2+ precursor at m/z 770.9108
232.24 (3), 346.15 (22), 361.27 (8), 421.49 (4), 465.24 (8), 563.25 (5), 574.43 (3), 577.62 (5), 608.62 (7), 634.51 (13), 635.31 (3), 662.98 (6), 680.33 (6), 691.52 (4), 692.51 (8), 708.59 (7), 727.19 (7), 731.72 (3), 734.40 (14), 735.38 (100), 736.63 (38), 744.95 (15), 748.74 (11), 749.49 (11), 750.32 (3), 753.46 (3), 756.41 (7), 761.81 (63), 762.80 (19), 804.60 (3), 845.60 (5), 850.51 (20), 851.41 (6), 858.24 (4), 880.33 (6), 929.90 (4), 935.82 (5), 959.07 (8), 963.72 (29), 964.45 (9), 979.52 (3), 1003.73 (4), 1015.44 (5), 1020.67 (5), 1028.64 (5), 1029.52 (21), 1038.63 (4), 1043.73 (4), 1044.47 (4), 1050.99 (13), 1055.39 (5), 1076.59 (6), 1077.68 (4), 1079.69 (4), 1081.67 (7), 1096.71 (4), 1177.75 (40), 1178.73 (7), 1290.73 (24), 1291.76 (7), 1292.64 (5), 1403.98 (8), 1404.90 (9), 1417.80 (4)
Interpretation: HLLTILTDIC(+57.02)EGR (confidence 99%)
Precursor error: -0.6 ppm | Share of listed intensity explained: 41% | Bond coverage: 11 of 12 | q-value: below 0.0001 | Measured neutral mass: 1539.807 Da | Residues whose order the peaks leave open: G12-R13
Marked peaks: y2 = 232.24; y3 = 361.27; y5 = 634.51; y6 = 749.49; y7 = 850.51; y8 = 963.72; y9 = 1076.59; y10 = 1177.75; y11 = 1290.73; y12 = 1403.98; b4 = 465.24; b6 = 691.52; b9 = 1020.67; b3-H2O or b6^2 = 346.15; precursor-H2O^2 = 761.81; y5 iso1 = 635.31; y6 iso1 = 750.32; y7 iso1 = 851.41; y9 iso1 = 1077.68; y10 iso1 = 1178.73

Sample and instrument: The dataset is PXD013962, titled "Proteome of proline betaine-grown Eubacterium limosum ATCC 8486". The sample was sourced from Eubacterium limosum. Experimental condition: strain: ATCC 8486; material: cells; medium: defined medium with 50 mM proline betaine; treatment: growth substrate proline betaine. Cleaved with trypsin. These spectra were measured on Orbitrap Fusion. Fragment m/z values are accurate only to about 0.5.